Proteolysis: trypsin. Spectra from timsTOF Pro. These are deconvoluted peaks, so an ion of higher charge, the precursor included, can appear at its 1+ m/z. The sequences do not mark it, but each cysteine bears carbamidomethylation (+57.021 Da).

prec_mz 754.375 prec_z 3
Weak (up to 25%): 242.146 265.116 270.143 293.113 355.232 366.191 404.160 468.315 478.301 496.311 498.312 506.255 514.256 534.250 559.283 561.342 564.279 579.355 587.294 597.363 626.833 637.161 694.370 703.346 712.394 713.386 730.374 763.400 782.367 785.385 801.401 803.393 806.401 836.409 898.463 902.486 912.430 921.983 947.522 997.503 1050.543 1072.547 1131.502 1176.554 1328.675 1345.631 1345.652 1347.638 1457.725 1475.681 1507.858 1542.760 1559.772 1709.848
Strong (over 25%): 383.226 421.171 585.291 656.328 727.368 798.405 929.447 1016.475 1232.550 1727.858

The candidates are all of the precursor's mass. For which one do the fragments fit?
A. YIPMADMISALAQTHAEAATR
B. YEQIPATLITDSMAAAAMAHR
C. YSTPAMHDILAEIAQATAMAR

B

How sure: 99%
Ions assigned:
  1727.858 y17
  421.171 b3
  798.405 y8
  1232.550 y12
  727.368 y7
  383.226 int IPAT
  1016.475 y10
  656.328 y6
  929.447 y9
  585.291 y5
  1131.502 y11
  496.311 int PATLI
  534.250 b4
  514.256 y4
  803.393 b7
  1709.848 y17-18
  898.463 b8-18
  265.116 a2
  1559.772 y15
  597.363 int PATLIT
  293.113 b2
  1345.631 y13
  366.191 y3-17
  785.385 b7-18
  270.143 int PAT